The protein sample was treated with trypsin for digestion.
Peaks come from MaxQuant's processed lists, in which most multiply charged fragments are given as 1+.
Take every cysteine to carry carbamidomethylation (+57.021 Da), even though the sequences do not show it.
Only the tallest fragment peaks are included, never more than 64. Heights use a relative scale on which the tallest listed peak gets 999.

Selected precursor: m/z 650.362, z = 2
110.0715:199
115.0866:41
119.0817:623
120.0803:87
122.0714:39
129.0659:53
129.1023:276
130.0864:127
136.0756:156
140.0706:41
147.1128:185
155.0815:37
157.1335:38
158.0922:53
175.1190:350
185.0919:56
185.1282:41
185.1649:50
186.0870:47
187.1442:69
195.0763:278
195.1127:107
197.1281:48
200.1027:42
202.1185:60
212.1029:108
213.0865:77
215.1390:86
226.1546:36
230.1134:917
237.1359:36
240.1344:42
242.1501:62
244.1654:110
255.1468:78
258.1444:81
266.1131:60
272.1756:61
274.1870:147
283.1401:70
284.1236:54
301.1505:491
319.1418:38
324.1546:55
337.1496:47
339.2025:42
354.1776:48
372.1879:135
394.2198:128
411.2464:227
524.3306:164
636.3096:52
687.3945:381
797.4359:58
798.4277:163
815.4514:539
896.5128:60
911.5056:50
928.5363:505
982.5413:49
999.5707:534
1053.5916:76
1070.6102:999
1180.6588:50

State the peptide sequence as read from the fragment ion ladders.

Precursor (2+) at m/z 650.362: neutral mass 1298.709 Da.

y series, read from the C-terminus, starting from water plus a proton (19.018):
y1 175.1190: +156.1012 = R
y2 274.1870: +99.0680 = V
y3 411.2464: +137.0594 = H
y4 524.3306: +113.0842 = L/I
y5 687.3945: +163.0639 = Y
y6 815.4514: +128.0569 = Q
y7 928.5363: +113.0849 = L/I
y8 999.5707: +71.0344 = A
y9 1070.6102: +71.0395 = A
From the last y ion to the intact peptide (MH+): 229.11 = a gap (could be Q + T, in either order)

b series read N-terminus first; origin at a proton (1.007):
b2 230.1134: +229.1061 = a gap (could be Q + T, in either order)
b3 301.1505: +71.0371 = A
b4 372.1879: +71.0374 = A

Reading, N- to C-terminus: [229.1061 Da]AALQYLHVR (unresolved stretches are given as masses). L is written for L/I.

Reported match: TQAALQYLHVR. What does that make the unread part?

TQ accounts for the 229.1061 gap (calc. 229.106).
Its calculated mass is 1298.710 Da, and the precursor gives 1298.709.

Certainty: 99%
Peak identities:
* 175.1190 = y1
* 274.1870 = y2
* 411.2464 = y3
* 524.3306 = y4
* 687.3945 = y5
* 815.4514 = y6
* 928.5363 = y7
* 999.5707 = y8
* 1070.6102 = y9
* 230.1134 = b2
* 301.1505 = b3
* 372.1879 = b4
* 158.0922 = y1-NH3
* 394.2198 = y3-NH3
* 798.4277 = y6-NH3
* 911.5056 = y7-NH3
* 982.5413 = y8-NH3
* 1053.5916 = y9-NH3
* 212.1029 = b2-H2O
* 213.0865 = b2-NH3
* 283.1401 = b3-H2O
* 284.1236 = b3-NH3
* 354.1776 = b4-H2O
* 202.1185 = a2
* 157.1335 = AL-CO internal
* 185.1282 = AL internal
* 200.1027 = QA internal
* 237.1359 = HV internal
* 242.1501 = LQ internal
* 110.0715 = H immonium
* 136.0756 = Y immonium